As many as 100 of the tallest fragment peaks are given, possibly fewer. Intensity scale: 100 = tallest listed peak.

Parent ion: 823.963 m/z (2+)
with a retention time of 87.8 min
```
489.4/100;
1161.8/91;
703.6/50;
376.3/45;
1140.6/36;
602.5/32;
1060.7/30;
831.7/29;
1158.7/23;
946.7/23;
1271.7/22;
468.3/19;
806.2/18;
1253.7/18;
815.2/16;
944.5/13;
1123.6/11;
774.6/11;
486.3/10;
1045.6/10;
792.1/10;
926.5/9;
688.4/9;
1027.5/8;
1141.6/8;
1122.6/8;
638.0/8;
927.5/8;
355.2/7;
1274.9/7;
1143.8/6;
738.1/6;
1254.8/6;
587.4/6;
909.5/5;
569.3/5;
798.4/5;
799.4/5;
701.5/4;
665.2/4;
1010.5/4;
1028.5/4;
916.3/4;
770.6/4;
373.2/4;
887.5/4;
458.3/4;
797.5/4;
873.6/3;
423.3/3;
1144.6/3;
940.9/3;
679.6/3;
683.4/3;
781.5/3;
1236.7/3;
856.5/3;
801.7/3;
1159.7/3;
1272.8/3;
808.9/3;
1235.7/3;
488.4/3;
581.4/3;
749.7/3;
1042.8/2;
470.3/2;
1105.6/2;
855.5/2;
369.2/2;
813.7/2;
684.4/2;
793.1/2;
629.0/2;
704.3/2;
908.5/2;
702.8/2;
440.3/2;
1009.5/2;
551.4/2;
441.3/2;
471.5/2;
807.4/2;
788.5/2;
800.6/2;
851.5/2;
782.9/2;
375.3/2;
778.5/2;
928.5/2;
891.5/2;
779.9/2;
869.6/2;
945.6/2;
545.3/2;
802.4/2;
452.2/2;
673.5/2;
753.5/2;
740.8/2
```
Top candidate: GDVTITNDGATILK[TMT6plex] 99%
Modifications: a TMT 6/10/11-plex tag on K14
Calculated mass: 1645.9090 Da
Matched intensity: 77%
Bonds covered: 11 of 13
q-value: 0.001
Order not shown by the fragments: G1-V3
Peak assignments:
| m/z | ion |
|---|---|
| 376.3 | y_1 +K[TMT6plex] |
| 489.4 | y_2 +L |
| 602.5 | y_3 +I |
| 703.6 | y_4 +T |
| 774.6 | y_5 +A |
| 831.7 | y_6 +G |
| 946.7 | y_7 +D |
| 1060.7 | y_8 +N |
| 1161.8 | y_9 +T |
| 1274.9 | y_10 +I |
| 638.0 | y_10^2+ |
| 688.4 | y_11^2+ +T |
| 373.2 | b_4 |
| 486.3 | b_5 +I |
| 587.4 | b_6 +T |
| 701.5 | b_7 +N |
| 873.6 | b_9 +DG |
| 944.5 | b_10 +A |
| 1045.6 | b_11 +T |
| 1158.7 | b_12 +I |
| 1271.7 | b_13 +L |
| 813.7 | y_6-H2O |
| 1143.8 | y_9-H2O |
| 355.2 | b_4-H2O |
| 468.3 | b_5-H2O |
| 569.3 | b_6-H2O |
| 683.4 | b_7-H2O |
| 798.4 | b_8-H2O |
| 855.5 | b_9-H2O |
| 856.5 | b_9-NH3 |
| 926.5 | b_10-H2O |
| 1027.5 | b_11-H2O |
| 1140.6 | b_12-H2O |
| 1253.7 | b_13-H2O |
| 458.3 | a_5 |
| 815.2 | p-H2O^2+ |
| 945.6 | b_10 isotope |
| 1159.7 | b_12 isotope |
| 1272.8 | b_13 isotope |

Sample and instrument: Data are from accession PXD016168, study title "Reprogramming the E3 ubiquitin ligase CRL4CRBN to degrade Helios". Source species: Homo sapiens. Experimental condition: run type: fraction series; strain: Jurkat; material: cells; health: T-cell acute lymphoblastic leukemia cell line; time: 4 hours; tmt channels: vehicle (DMSO) x3, ALV1 1 µM, ALV2 1 µM; fraction: 12. The proteins underwent trypsin digestion. Note that the data were acquired on Orbitrap Fusion Lumos with CID fragmentation. Low-resolution MS/MS; allow 0.5 m/z on fragment masses.